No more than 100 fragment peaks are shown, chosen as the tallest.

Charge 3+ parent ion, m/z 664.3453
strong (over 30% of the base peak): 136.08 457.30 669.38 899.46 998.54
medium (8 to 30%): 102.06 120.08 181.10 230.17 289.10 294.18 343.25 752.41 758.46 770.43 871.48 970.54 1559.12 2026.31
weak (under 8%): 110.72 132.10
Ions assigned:
132.10	y_1
343.25	b_1
457.30	b_2
669.38	b_4
770.43	b_5
899.46	b_6
998.54	b_7
752.41	b_5-H2O
871.48	a_6
970.54	a_7
289.10	internal C(cam)GA
102.06	Imm-E
136.08	Imm-Y
230.17	intact tag
Candidate: (tmt)-LNPDTEVVC(cam)GAPTIYL
Confidence: 90%
Also possible: nothing close
Chemical formula: C86[13C]4H144N19[15N]O28S | Precursor mass error: -7.2 ppm | Intensity explained: 82% | Cleavages seen: 7 of 15 | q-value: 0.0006 | From protein: Triosephosphate isomerase B (tpi1b, Q90XG0) | Position in protein: 33-48 | Specificity: one end was not made by the enzyme | Residues the ladder does not order: P3-D4, V8-Y15

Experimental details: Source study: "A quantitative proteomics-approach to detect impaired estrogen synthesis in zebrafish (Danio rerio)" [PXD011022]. The analysed material came from Danio rerio. Sample details: material: liver; time: 21 days exposure. Proteins were digested with trypsin. Spectra were acquired on Q Exactive.